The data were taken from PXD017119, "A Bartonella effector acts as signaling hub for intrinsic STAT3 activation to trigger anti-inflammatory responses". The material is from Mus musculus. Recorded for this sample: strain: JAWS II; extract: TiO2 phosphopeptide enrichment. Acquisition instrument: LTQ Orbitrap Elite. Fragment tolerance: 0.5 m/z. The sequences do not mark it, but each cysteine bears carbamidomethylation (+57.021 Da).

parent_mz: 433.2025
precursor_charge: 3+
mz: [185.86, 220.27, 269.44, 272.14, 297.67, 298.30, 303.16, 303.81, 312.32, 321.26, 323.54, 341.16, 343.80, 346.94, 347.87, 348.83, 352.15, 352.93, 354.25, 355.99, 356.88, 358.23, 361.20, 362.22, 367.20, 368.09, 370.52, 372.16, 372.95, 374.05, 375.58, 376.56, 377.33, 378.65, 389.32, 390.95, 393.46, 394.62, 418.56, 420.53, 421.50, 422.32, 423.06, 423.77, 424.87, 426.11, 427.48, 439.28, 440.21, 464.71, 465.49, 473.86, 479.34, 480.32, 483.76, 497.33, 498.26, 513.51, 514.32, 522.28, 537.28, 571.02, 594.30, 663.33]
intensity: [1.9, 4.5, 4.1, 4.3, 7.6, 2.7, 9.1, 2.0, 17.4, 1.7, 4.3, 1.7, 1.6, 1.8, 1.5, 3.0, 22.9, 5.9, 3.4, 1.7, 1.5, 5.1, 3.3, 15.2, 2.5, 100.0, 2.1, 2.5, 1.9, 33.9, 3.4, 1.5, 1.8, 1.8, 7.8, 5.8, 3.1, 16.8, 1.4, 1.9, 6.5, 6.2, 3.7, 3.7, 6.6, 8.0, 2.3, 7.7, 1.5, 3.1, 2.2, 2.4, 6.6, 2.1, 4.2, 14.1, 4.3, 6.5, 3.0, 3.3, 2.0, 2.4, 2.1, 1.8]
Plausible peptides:
1. APEGAAPS(+79.97)PPAPR | 0.99
Matched intensity: 14%
Precursor neutral mass: 1296.586 Da
Matched peaks:
272.14 → y_2
537.28 → y_5
426.11 → b_5
497.33 → b_6
594.30 → b_7
352.15 → y_7-98^2
498.26 → b_6 iso1